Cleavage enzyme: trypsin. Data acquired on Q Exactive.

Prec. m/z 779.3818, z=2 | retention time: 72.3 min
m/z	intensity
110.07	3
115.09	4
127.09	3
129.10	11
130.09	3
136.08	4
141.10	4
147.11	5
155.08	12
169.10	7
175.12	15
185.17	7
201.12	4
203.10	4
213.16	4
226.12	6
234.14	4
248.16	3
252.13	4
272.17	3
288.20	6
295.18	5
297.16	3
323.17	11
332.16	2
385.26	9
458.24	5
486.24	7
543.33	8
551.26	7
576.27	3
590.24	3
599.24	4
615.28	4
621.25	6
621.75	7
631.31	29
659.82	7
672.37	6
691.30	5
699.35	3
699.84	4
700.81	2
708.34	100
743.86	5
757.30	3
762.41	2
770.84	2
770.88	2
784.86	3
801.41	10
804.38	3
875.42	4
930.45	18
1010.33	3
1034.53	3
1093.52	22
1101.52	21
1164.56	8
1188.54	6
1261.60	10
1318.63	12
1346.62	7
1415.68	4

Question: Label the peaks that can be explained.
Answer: 175.12 (y1 +R); 288.20 (y2 +L); 385.26 (y3 +P); 543.33 (y5 +GT); 672.37 (y6 +E); 801.41 (y7 +E); 930.45 (y8 +E); 1093.52 (y9 +Y); 1164.56 (y10 +A); 1261.60 (y11 +P); 631.31 (y11++); 1318.63 (y12 +G); 659.82 (y12++); 1415.68 (y13 +P); 708.34 (y13++); 743.86 (y14++ +A); 297.16 (b4); 699.35 (y13-H2O++); 115.09 (a2); 127.09 (PG-CO internal); 141.10 (AP-CO internal); 155.08 (PG internal); 169.10 (AP internal); 226.12 (APG internal); 252.13 (PGP internal); 323.17 (APGP internal); 332.16 (PAY internal); 486.24 (PGPAY internal); 590.24 (PAYEE internal); 615.28 (PGPAYE internal); 136.08 (immonium Y); 699.84 (y13-H2O++ 13C)

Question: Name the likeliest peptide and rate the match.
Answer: AAPGPAYEEEGTPLR
Assignment confidence: very strong
Further peaks fit a co-eluting peptide: VLGTSPEAIDSAENR (2+), giving 213.16 (b2); 691.30 (y6); 804.38 (y7); 875.42 (y8); 1101.52 (y10); 1188.54 (y11); 1346.62 (y13)